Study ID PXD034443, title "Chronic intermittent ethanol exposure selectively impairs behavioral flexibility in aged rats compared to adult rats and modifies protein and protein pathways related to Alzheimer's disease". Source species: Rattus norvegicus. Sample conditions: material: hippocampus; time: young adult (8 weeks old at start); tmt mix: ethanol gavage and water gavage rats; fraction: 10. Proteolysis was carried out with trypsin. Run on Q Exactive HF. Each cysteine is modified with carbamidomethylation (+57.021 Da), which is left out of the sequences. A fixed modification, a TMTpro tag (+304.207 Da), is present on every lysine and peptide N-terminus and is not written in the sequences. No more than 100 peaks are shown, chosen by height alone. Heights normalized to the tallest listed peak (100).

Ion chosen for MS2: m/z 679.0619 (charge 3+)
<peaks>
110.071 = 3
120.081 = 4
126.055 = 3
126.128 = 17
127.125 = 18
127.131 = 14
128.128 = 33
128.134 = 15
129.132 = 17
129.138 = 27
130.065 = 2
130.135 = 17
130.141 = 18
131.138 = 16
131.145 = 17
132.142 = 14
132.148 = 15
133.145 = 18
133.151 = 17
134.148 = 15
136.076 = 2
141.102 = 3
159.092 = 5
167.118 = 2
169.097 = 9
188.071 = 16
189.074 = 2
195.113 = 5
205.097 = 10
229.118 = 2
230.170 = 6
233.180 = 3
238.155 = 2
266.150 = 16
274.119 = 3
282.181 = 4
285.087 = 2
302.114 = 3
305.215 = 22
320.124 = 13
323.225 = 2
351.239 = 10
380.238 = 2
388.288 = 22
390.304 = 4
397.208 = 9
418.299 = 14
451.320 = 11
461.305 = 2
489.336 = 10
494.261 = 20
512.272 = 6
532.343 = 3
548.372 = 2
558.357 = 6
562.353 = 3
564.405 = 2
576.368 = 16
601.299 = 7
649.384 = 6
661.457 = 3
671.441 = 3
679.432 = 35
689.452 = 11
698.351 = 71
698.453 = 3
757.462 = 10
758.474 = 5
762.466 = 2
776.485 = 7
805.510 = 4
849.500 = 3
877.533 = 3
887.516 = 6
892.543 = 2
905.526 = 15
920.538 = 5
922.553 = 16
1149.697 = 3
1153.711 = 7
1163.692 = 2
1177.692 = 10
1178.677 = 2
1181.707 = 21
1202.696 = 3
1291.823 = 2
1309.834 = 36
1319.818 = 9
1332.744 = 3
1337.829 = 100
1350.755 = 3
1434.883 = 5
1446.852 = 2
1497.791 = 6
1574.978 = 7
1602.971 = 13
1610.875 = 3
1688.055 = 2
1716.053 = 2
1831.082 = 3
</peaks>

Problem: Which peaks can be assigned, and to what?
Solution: 205.097 -> y1+ +W, 320.124 -> y2+ +D, 601.299 -> y5+ +PAI, 698.351 -> y6+ +P, 418.299 -> b1+ +L, 489.336 -> b2+ +A, 576.368 -> b3+ +S, 689.452 -> b4+ +L, 776.485 -> b5+ +S, 905.526 -> b6+ +E, 1337.829 -> b7+ +K, 1434.883 -> b8+ +P, 1602.971 -> b10+ +PA, 1716.053 -> b11+ +I, 1831.082 -> b12+ +D, 302.114 -> y2-H2O+, 558.357 -> b3-H2O+, 671.441 -> b4-H2O+, 887.516 -> b6-H2O+, 1319.818 -> b7-H2O+, 757.462 -> b9-H2O++, 390.304 -> a1+, 548.372 -> a3+, 661.457 -> a4+, 877.533 -> a6+, 1309.834 -> a7+, 1574.978 -> a10+, 1688.055 -> a11+, 141.102 -> internal PA-CO, 167.118 -> internal PP-CO, 169.097 -> internal PA, 195.113 -> internal PP, 229.118 -> internal ID, 266.150 -> internal PPA, 282.181 -> internal PAI, 397.208 -> internal PAID, 494.261 -> internal PPAID, 562.353 -> internal EK, 649.384 -> internal SEK, 698.453 -> internal KPPA, 762.466 -> internal LSEK, 159.092 -> W immonium, 305.215 -> intact tag, 126.128 -> reporter, 127.125 -> reporter, 127.131 -> reporter, 128.128 -> reporter, 128.134 -> reporter, 129.132 -> reporter, 129.138 -> reporter, 130.135 -> reporter, 130.141 -> reporter, 131.138 -> reporter, 131.145 -> reporter, 132.142 -> reporter, 132.148 -> reporter, 133.145 -> reporter, 133.151 -> reporter, 134.148 -> reporter

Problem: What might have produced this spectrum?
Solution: LASLSEKPPAIDW (confident)

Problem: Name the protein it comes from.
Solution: ATP synthase peripheral stalk subunit d, mitochondrial (Atp5pd, P31399), residues 42 to 54; number of other genes with the same peptide: 1.

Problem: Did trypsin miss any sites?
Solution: It has none.